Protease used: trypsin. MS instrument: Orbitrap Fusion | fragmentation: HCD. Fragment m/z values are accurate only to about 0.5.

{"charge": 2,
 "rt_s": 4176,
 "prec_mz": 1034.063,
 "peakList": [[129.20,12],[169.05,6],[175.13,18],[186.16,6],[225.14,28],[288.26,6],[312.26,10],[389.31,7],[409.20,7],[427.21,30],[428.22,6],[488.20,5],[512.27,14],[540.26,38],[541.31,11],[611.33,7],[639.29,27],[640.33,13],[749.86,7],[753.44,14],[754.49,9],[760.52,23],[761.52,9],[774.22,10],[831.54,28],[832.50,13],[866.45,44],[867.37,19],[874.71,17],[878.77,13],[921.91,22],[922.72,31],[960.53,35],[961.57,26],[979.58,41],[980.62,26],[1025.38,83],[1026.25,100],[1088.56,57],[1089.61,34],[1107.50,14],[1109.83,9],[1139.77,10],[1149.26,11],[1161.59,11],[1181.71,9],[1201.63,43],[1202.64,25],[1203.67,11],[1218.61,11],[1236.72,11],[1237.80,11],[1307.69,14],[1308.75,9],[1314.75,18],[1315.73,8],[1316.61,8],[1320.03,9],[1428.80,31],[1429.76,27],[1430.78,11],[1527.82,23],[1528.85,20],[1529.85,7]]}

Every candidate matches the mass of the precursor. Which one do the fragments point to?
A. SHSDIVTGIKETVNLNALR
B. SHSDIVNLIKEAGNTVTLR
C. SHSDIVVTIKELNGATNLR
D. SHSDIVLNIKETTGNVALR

Answer: B, SHSDIVNLIKEAGNTVTLR. Matched b and y ions: 11 for A, 25 for B, 11 for C and 20 for D.

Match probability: 99%
Peak labels:
- 175.13: y1
- 225.14: b2
- 288.26: y2
- 312.26: b3
- 389.31: y3
- 409.20: b4-H2O
- 427.21: b4
- 428.22: b4 isotope
- 488.20: y4
- 512.27: a5
- 540.26: b5
- 541.31: b5 isotope
- 611.33: a6
- 639.29: b6
- 640.33: b6 isotope
- 753.44: b7
- 754.49: b7 isotope
- 760.52: y7
- 761.52: y7 isotope
- 831.54: y8
- 832.50: y8 isotope
- 866.45: b8
- 867.37: b8 isotope
- 878.77: y16 2+
- 960.53: y9
- 979.58: b9
- 980.62: b9 isotope
- 1025.38: parent-H2O 2+
- 1088.56: y10
- 1089.61: y10 isotope
- 1107.50: b10
- 1201.63: y11
- 1202.64: y11 isotope
- 1218.61: b11-H2O
- 1236.72: b11
- 1307.69: b12
- 1308.75: b12 isotope
- 1314.75: y12
- 1315.73: y12 isotope
- 1428.80: y13
- 1429.76: y13 isotope
- 1527.82: y14
- 1528.85: y14 isotope